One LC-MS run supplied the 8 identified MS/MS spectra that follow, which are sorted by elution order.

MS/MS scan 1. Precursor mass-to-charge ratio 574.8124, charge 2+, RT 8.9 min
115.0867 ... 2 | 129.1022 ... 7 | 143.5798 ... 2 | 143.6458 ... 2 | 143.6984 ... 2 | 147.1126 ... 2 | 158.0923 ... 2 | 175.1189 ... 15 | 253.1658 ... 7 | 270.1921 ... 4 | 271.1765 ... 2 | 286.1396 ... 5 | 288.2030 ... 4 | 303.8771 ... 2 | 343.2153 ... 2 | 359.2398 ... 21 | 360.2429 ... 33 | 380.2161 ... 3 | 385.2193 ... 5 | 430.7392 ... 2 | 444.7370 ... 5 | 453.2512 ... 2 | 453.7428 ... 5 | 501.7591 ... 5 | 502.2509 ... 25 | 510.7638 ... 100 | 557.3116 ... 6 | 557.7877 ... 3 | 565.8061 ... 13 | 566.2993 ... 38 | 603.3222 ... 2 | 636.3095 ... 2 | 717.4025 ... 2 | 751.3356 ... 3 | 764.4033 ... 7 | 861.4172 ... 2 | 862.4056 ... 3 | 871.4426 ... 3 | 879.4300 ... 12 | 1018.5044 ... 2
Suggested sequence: IRDAFRENK
Confidence in the match: very strong, 99%
Alternative assignments: none close
Modifications: none; Elemental formula: C49H81N17O15; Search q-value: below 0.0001; Organism: Homo sapiens
Peak identities: 147.1126 y1 +K | 764.4033 y6 | 879.4300 y7 +D | 270.1921 b2 +IR | 385.2193 b3 +D | 603.3222 b5 +AF | 380.2161 b6²⁺ +R | 444.7370 b7²⁺ +E | 501.7591 b8²⁺ +N | 129.1022 y1-H2O | 861.4172 y7-H2O | 862.4056 y7-NH3 | 1018.5044 y8-NH3 | 253.1658 b2-NH3 | 871.4426 b7-NH3 | 565.8061 precursor-H2O²⁺ | 566.2993 precursor-NH3²⁺

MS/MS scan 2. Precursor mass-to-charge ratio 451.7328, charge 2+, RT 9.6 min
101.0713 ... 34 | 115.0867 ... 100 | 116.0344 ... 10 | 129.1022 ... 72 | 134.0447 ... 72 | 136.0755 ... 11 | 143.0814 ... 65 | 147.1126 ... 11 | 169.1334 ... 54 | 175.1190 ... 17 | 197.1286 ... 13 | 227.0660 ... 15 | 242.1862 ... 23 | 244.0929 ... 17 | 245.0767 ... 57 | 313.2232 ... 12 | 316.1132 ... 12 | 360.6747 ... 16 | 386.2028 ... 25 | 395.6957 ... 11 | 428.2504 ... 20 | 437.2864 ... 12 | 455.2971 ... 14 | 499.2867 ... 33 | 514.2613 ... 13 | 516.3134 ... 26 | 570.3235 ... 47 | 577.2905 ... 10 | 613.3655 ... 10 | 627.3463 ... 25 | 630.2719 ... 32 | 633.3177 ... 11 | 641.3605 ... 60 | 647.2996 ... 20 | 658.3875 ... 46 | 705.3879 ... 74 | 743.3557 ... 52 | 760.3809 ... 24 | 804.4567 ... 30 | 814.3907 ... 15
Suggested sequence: AALKADAQD
Confidence in the match: very strong, 99%
Alternative assignments: none close
Modifications: none; Elemental formula: C37H63N11O15; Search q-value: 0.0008; Organism: Homo sapiens
Peak identities: 134.0447 y1 +D | 647.2996 y6 | 760.3809 y7 +L | 143.0814 b2 +AA | 455.2971 b5 +LKA | 570.3235 b6 +D | 641.3605 b7 +A | 116.0344 y1-H2O | 244.0929 y2-H2O | 245.0767 y2-NH3 | 316.1132 y3-NH3 | 630.2719 y6-NH3 | 743.3557 y7-NH3 | 814.3907 y8-NH3 | 437.2864 b5-H2O | 115.0867 a2 | 613.3655 a7 | 242.1862 LK internal | 313.2232 ALK internal | 386.2028 KADA internal | 428.2504 LKAD internal | 101.0713 imm. Q

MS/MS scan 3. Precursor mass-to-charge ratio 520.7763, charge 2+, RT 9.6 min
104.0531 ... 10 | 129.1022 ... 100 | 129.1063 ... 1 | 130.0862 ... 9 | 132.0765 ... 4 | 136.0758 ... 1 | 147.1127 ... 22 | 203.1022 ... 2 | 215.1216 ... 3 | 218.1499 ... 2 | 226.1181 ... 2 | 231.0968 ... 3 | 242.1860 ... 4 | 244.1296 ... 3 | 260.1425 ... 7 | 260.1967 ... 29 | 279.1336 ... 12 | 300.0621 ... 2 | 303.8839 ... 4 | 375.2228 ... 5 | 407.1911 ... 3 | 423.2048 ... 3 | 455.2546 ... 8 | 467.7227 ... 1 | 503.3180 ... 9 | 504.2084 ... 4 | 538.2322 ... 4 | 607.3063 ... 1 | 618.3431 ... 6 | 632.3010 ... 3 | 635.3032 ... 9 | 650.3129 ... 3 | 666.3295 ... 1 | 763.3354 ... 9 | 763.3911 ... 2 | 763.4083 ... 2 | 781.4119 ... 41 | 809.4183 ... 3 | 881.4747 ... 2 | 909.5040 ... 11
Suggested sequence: MKYDKDIK
Confidence in the match: very strong, 99%
Alternative assignments: none close
Modifications: none; Elemental formula: C46H77N11O14S; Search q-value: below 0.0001; Organism: Homo sapiens
Peak identities: 147.1127 y1 +K | 260.1967 y2 +I | 375.2228 y3 +D | 503.3180 y4 +K | 618.3431 y5 +D | 781.4119 y6 +Y | 909.5040 y7 +K | 455.2546 y7²⁺ | 260.1425 b2 +MK | 423.2048 b3 +Y | 538.2322 b4 +D | 666.3295 b5 +K | 129.1022 y1-H2O | 130.0862 y1-NH3 | 242.1860 y2-H2O | 763.3911 y6-H2O | 244.1296 DK internal | 407.1911 KYD internal | 104.0531 imm. M | 136.0758 imm. Y

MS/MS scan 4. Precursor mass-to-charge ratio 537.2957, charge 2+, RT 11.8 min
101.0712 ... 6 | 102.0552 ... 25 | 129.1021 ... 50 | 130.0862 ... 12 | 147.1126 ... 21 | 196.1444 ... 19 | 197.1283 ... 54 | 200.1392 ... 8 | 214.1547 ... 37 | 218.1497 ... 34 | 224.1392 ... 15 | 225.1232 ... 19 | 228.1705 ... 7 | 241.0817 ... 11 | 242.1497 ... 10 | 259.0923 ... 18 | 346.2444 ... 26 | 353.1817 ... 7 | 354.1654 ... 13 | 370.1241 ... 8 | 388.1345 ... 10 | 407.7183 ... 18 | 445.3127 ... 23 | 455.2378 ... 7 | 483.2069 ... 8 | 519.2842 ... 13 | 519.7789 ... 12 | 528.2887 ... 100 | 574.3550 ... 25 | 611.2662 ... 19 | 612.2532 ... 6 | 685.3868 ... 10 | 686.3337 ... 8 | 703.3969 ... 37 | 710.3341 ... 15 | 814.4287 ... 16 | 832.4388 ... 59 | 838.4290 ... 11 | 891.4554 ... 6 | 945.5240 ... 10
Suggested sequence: QLEEEVKAK
Confidence in the match: very strong, 99%
Alternative assignments: none close
Modifications: none; Elemental formula: C46H80N12O17; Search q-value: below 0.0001; Organism: Homo sapiens
Peak identities: 147.1126 y1 +K | 218.1497 y2 +A | 346.2444 y3 +K | 445.3127 y4 +V | 574.3550 y5 +E | 703.3969 y6 +E | 832.4388 y7 +E | 945.5240 y8 +L | 242.1497 b2 +QL | 129.1021 y1-H2O | 130.0862 y1-NH3 | 200.1392 y2-H2O | 685.3868 y6-H2O | 814.4287 y7-H2O | 407.7183 y7-H2O²⁺ | 224.1392 b2-H2O | 225.1232 b2-NH3 | 353.1817 b3-H2O | 354.1654 b3-NH3 | 483.2069 b4-NH3 | 611.2662 b5-H2O | 612.2532 b5-NH3 | 710.3341 b6-H2O | 838.4290 b7-H2O | 455.2378 b8-H2O²⁺ | 101.0712 a1 | 214.1547 a2 | 528.2887 precursor-H2O²⁺ | 228.1705 VK internal | 241.0817 EE-H2O internal | 259.0923 EE internal | 370.1241 EEE-H2O internal | 388.1345 EEE internal | 102.0552 imm. E

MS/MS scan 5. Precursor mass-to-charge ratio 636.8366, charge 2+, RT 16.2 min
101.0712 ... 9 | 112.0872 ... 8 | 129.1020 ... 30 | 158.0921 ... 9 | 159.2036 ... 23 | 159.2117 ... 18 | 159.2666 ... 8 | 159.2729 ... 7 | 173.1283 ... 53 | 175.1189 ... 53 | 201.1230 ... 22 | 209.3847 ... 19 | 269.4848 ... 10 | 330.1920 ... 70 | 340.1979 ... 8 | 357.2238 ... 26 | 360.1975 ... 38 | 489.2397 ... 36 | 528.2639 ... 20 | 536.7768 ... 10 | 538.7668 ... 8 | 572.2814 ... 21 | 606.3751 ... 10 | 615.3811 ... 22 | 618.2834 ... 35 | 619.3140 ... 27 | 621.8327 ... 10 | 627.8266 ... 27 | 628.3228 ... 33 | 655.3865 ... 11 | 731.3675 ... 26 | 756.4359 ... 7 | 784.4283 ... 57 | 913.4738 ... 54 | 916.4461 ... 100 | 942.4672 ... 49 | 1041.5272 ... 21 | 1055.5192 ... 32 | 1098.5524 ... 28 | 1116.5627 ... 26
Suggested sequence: SLRGQLEEQGR
Confidence in the match: very strong, 99%
Alternative assignments: none close
Modifications: none; Elemental formula: C51H89N19O19; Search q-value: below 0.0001; Organism: Homo sapiens
Peak identities: 175.1189 y1 +R | 360.1975 y3 +QG | 489.2397 y4 +E | 618.2834 y5 +E | 731.3675 y6 +L | 916.4461 y8 +GQ | 536.7768 y9²⁺ +R | 201.1230 b2 +SL | 357.2238 b3 +R | 655.3865 b6 +GQL | 784.4283 b7 +E | 913.4738 b8 +E | 1041.5272 b9 +Q | 1098.5524 b10 +G | 158.0921 y1-NH3 | 1055.5192 y9-NH3 | 528.2639 y9-NH3²⁺ | 340.1979 b3-NH3 | 173.1283 a2 | 756.4359 a7 | 627.8266 precursor-H2O²⁺ | 628.3228 precursor-NH3²⁺ | 101.0712 imm. Q | 112.0872 imm. R-NH3

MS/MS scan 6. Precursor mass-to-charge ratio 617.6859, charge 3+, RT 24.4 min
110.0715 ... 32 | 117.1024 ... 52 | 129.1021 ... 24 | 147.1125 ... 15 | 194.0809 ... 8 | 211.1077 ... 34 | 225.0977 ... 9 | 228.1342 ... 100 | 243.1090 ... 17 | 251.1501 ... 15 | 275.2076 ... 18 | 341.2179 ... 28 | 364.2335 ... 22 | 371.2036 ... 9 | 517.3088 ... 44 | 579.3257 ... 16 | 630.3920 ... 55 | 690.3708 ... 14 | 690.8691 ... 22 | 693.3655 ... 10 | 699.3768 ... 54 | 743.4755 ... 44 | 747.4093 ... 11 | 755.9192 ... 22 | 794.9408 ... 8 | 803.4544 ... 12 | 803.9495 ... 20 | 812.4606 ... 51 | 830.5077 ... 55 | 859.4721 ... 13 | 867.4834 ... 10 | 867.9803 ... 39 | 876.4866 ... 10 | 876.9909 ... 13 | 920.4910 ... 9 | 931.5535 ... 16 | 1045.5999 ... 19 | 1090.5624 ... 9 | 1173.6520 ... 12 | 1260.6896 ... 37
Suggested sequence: VQLLHSQNTSLINQKK
Confidence in the match: very strong, 99%
Alternative assignments: none close
Modifications: none; Elemental formula: C80H139N25O25; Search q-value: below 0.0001
Peak identities: 147.1125 y1 +K | 275.2076 y2 +K | 517.3088 y4 +NQ | 630.3920 y5 +I | 743.4755 y6 +L | 830.5077 y7 +S | 931.5535 y8 +T | 1045.5999 y9 +N | 1173.6520 y10 +Q | 1260.6896 y11 +S | 699.3768 y12²⁺ +H | 755.9192 y13²⁺ +L | 812.4606 y14²⁺ +L | 876.4866 y15²⁺ +Q | 228.1342 b2 +VQ | 341.2179 b3 +L | 920.4910 b8 | 129.1021 y1-H2O | 690.3708 y12-H2O²⁺ | 690.8691 y12-NH3²⁺ | 747.4093 y13-NH3²⁺ | 803.4544 y14-H2O²⁺ | 803.9495 y14-NH3²⁺ | 867.4834 y15-H2O²⁺ | 867.9803 y15-NH3²⁺ | 211.1077 b2-NH3 | 1090.5624 b10-H2O | 225.0977 HS internal | 243.1090 QN internal | 251.1501 LH internal | 364.2335 LLH internal | 371.2036 NQK internal | 110.0715 imm. H | 876.9909 y15²⁺ iso1

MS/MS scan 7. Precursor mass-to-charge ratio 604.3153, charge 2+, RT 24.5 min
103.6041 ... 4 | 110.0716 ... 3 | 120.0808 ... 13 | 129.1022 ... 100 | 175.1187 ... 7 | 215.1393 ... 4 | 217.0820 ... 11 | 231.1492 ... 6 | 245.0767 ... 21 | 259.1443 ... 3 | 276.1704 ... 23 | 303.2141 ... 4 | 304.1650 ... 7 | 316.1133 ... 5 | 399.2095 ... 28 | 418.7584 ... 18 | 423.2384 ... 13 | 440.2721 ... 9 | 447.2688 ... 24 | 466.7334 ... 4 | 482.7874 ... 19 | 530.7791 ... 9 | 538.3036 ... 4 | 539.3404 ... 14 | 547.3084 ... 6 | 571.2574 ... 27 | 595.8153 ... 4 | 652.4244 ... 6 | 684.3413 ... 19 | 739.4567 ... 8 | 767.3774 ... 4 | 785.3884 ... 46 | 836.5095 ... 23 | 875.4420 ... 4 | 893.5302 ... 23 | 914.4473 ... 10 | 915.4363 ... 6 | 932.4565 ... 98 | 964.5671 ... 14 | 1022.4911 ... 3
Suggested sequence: FKFTIGDHSR
Confidence in the match: very strong, 99%
Alternative assignments: none close
Modifications: none; Elemental formula: C55H82N16O15; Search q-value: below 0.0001; Organism: Homo sapiens
Peak identities: 175.1187 y1 +R | 399.2095 y3 +HS | 571.2574 y5 +GD | 684.3413 y6 +I | 785.3884 y7 +T | 932.4565 y8 +F | 466.7334 y8²⁺ | 530.7791 y9²⁺ +K | 276.1704 b2 +FK | 423.2384 b3 +F | 767.3774 y7-H2O | 914.4473 y8-H2O | 915.4363 y8-NH3 | 259.1443 b2-NH3 | 215.1393 TI internal | 110.0716 imm. H | 120.0808 imm. F

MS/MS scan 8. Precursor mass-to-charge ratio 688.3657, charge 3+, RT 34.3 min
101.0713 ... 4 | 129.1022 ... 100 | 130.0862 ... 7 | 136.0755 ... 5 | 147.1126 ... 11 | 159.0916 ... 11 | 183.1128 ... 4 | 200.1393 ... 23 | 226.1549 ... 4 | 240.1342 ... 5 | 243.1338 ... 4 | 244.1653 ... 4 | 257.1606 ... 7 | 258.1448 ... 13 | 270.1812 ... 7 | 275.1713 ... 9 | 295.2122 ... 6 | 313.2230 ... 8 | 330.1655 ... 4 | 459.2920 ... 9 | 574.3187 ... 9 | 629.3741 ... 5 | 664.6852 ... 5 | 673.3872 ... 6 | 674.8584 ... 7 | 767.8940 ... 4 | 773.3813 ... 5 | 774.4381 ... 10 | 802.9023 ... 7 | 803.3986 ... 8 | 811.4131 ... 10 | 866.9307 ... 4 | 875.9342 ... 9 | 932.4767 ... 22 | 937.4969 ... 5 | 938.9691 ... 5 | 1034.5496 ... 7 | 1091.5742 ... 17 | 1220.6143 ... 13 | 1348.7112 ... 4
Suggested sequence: AKLESWKEGPYTVDAIQK
Confidence in the match: very strong, 99%
Alternative assignments: none close
Modifications: none; Elemental formula: C94H147N23O29; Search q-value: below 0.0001; Organism: Homo sapiens
Peak identities: 147.1126 y1 +K | 275.1713 y2 +Q | 459.2920 y4 +AI | 574.3187 y5 +D | 673.3872 y6 +V | 774.4381 y7 +T | 937.4969 y8 +Y | 1034.5496 y9 +P | 1091.5742 y10 +G | 1220.6143 y11 +E | 1348.7112 y12 +K | 674.8584 y12²⁺ | 767.8940 y13²⁺ +W | 811.4131 y14²⁺ +S | 875.9342 y15²⁺ +E | 932.4767 y16²⁺ +L | 664.6852 y17³⁺ +K | 200.1393 b2 +AK | 313.2230 b3 +L | 802.9023 b14²⁺ | 129.1022 y1-H2O | 130.0862 y1-NH3 | 257.1606 y2-H2O | 258.1448 y2-NH3 | 866.9307 y15-H2O²⁺ | 183.1128 b2-NH3 | 295.2122 b3-H2O | 243.1338 LE internal | 330.1655 LES internal | 101.0713 imm. Q | 136.0755 imm. Y | 159.0916 imm. W | 803.3986 b14²⁺ iso1

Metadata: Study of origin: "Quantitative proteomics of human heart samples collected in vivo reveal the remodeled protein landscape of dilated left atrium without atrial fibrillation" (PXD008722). In terms of species, the sample is from Homo sapiens. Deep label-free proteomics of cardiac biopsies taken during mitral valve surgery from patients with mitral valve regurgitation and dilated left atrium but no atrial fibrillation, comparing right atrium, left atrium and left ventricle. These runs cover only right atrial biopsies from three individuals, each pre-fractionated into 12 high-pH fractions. Sample conditions: material: right atrium biopsy; clinical group: mitral valve regurgitation; fraction: 5. The digest was prepared with trypsin. Which instrument and fragmentation? Q Exactive and HCD.